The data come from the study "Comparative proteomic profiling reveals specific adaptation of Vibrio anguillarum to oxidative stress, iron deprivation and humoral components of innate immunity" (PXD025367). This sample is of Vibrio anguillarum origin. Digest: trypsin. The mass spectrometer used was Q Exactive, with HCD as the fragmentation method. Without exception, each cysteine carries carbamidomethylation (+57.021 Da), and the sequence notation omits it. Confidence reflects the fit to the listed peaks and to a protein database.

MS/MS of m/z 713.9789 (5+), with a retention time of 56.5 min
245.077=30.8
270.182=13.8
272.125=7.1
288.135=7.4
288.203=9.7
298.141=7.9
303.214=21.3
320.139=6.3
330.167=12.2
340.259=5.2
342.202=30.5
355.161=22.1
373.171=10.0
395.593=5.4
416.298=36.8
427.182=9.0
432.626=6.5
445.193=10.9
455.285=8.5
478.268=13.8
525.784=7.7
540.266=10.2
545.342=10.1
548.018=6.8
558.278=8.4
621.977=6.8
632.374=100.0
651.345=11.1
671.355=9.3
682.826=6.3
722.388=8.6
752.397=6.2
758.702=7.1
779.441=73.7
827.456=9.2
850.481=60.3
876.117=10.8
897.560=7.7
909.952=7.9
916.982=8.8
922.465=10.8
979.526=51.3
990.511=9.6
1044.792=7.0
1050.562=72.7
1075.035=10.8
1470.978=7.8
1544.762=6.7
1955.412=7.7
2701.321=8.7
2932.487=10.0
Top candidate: LGVSEIDLLLIHRPDALMDADEVAEAFSELRK (probable, 90%)
Formula: C157H257N41O51S
Theoretical neutral mass: 3564.8498 Da
Precursor error: +2.3 ppm
Matched intensity: 68%
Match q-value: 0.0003
Measured neutral mass: 3564.858 Da
Order taken from the database: L1-V3, S4-L8, L10-V23, R31-K32
Labelled peaks: y2 (303.21), y3 (416.30), y4 (545.34), y5 (632.37), y6 (779.44), y7 (850.48), y8 (979.53), y9 (1050.56), y9^2 (525.78), y23^3 (876.12), b3 (270.18), b8 (827.46), DE internal (245.08), AEA internal (272.13), SEI internal (330.17), LLL internal (340.26), IDL internal (342.20), GVSE internal (373.17), SEID internal (445.19), IDLL internal (455.29)